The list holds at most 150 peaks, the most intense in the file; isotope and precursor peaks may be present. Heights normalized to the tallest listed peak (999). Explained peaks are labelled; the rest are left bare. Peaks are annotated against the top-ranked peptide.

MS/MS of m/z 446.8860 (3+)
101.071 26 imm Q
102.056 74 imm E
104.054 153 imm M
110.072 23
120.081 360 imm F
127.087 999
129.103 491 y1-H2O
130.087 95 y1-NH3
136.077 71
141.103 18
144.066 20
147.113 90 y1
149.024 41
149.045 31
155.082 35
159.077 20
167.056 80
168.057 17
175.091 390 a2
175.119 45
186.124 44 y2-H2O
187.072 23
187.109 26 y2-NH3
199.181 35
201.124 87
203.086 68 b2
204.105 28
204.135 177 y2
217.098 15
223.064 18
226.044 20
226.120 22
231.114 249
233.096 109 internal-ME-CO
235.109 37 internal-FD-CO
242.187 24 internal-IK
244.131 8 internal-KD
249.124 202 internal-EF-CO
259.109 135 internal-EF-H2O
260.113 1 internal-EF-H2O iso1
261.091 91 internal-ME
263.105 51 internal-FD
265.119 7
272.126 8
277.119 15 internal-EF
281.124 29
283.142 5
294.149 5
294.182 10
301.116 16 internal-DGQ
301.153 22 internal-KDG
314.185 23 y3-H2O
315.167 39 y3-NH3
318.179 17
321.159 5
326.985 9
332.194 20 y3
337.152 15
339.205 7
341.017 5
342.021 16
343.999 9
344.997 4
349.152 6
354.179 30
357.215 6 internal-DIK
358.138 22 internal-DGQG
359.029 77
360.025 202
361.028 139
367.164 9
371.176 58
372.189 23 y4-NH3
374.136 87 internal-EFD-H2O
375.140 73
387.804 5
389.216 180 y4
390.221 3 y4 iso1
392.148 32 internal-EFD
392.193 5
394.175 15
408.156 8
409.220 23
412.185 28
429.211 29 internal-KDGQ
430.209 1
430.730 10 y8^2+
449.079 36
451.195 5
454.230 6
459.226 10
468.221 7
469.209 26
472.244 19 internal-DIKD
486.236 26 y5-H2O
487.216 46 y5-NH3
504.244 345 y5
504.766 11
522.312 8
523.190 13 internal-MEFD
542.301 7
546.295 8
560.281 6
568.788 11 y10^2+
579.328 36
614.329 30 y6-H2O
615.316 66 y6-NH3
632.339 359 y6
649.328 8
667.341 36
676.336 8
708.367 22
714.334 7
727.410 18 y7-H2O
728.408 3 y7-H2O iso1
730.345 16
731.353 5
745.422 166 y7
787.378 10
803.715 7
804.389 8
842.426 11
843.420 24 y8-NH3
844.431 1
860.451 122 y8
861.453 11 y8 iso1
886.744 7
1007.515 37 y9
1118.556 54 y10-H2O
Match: AMEFDIKDGQGK
Certainty: near certain
Modified residues: none | Formula: C57H91N15O20S | Error: +5.7 ppm | Explained intensity: 60% | Backbone bonds with an ion: 10 of 11 | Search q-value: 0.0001 | Protein: DUF1565 domain-containing protein (HMPREF9195_00873, A0AA87NR68) | Residues: 117-128 | Neutral mass: 1337.636 Da | Order taken from the database: A1-M2

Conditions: Recorded for this sample: organism: Treponema sp. T19; material: cell pellet. Proteins were cut into peptides with trypsin. Measurements were performed with Q Exactive as the instrument.